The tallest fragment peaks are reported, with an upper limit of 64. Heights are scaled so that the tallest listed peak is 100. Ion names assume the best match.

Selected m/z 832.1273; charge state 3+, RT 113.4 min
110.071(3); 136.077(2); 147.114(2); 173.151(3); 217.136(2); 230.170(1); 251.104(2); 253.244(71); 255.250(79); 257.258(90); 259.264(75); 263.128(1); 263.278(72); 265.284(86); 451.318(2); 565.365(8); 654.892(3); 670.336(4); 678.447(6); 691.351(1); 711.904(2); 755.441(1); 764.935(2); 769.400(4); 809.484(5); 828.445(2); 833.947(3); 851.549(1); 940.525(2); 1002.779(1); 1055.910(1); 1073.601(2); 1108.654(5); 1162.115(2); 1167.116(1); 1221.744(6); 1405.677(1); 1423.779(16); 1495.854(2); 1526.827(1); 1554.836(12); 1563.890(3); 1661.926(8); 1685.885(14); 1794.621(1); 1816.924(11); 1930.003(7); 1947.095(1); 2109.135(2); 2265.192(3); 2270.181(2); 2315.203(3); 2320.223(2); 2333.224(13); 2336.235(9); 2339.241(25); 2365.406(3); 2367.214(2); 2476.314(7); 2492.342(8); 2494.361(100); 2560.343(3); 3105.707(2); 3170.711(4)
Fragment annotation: 451.318 is y1 | 565.365 is y2 | 678.447 is y3 | 809.484 is y4 | 940.525 is y5 | 851.549 is b2 | 1108.654 is b4 | 1221.744 is b5 | 654.892 is b6++ | 1423.779 is b7 | 1554.836 is b8 | 1685.885 is b9 | 1816.924 is b10 | 1930.003 is b11 | 769.400 is b8-NH3++ | 2494.361 is precursor
Peptide matches:
* (tmtpro)-NK(tmtpro)EQLSDMMMINK(tmtpro), probability 0.90
Modified residues: a TMTpro tag on the N-terminus, a TMTpro tag on K2 and a TMTpro tag on K13 | Precursor mass error: +1.0 ppm | Matched intensity: 25% | Bonds covered: 10 of 12

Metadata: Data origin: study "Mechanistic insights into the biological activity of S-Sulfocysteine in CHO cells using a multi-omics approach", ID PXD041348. The sample is from Cricetulus griseus. The protease here was trypsin. The data come from timsTOF Pro.